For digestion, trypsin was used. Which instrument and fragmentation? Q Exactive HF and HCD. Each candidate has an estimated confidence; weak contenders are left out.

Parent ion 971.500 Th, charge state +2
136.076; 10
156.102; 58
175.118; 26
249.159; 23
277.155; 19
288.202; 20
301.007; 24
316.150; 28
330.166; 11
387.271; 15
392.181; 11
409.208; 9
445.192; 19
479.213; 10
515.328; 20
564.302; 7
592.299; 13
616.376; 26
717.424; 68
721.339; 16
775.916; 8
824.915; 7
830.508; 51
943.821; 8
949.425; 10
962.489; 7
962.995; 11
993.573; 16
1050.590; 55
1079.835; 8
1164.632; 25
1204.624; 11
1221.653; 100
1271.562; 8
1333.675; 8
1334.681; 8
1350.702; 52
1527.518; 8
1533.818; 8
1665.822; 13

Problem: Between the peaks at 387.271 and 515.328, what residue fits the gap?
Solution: Peak-to-peak difference 128.057; matches glutamine (Q), residue mass 128.059.

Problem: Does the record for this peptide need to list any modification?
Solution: Affirmative: lactylation on K4.

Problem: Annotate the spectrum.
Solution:
m/z 175.118: y1 +R
m/z 288.202: y2 +L
m/z 387.271: y3 +V
m/z 515.328: y4 +Q
m/z 616.376: y5 +T
m/z 717.424: y6 +T
m/z 830.508: y7 +I
m/z 993.573: y8 +Y
m/z 1050.590: y9 +G
m/z 1164.632: y10 +N
m/z 1221.653: y11 +G
m/z 1350.702: y12 +E
m/z 775.916: y13++ +K(+72.02)
m/z 277.155: b2 +LY
m/z 392.181: b3 +D
m/z 592.299: b4 +K(+72.02)
m/z 721.339: b5 +E
m/z 949.425: b8 +GNG
m/z 1204.624: y11-NH3
m/z 1333.675: y12-NH3
m/z 824.915: y14-NH3++
m/z 249.159: a2
m/z 564.302: a4
m/z 962.489: parent-H2O++
m/z 316.150: int DK(+72.02)
m/z 330.166: int K(+72.02)E
m/z 445.192: int DK(+72.02)E
m/z 479.213: int YDK(+72.02)
m/z 136.076: imm. Y
m/z 962.995: parent-H2O++ 13C
m/z 1334.681: y12-NH3 13C

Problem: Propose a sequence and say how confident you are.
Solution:
1. LYDK(+72.02)EGNGYITTQVLR, 90%